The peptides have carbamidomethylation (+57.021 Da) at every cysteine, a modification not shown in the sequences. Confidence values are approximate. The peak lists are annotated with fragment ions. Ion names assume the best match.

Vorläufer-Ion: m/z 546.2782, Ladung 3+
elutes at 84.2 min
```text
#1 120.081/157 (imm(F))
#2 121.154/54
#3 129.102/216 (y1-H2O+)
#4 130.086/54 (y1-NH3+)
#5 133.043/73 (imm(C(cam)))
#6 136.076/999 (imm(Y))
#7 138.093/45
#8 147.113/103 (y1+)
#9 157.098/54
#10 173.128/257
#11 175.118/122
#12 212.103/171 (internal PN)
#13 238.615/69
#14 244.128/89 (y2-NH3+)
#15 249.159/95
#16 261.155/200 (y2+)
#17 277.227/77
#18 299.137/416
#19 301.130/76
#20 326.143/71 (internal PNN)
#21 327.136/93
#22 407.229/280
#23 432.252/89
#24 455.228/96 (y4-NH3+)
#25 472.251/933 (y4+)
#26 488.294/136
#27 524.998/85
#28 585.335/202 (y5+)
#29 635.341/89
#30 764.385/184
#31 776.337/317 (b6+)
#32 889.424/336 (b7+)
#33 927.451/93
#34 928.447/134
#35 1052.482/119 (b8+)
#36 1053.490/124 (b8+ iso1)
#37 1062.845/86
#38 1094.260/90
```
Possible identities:
1. KPNCFELYIPNNK	99%
PTMs: only the fixed ones
Formula: C74H113N19O21S
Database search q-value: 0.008
Protein match: Cytohesin-2 (CYTH2, Q99418)
Species: Homo sapiens
Neutral mass: 1635.813 Da

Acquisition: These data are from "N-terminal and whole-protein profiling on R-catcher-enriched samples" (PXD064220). This sample is of Homo sapiens origin. Conditions of this sample: material: cell line lysate, R-catcher-enriched proteins; treatment: R-catcher pull-down (N-terminal arginylation binder); extract: whole-protein tryptic digest, high-pH RPLC fractionated; fraction: high-pH fraction 08. The peptides come from proteins digested with trypsin. The fragmentation method was HCD, and the measurements were made on Q Exactive.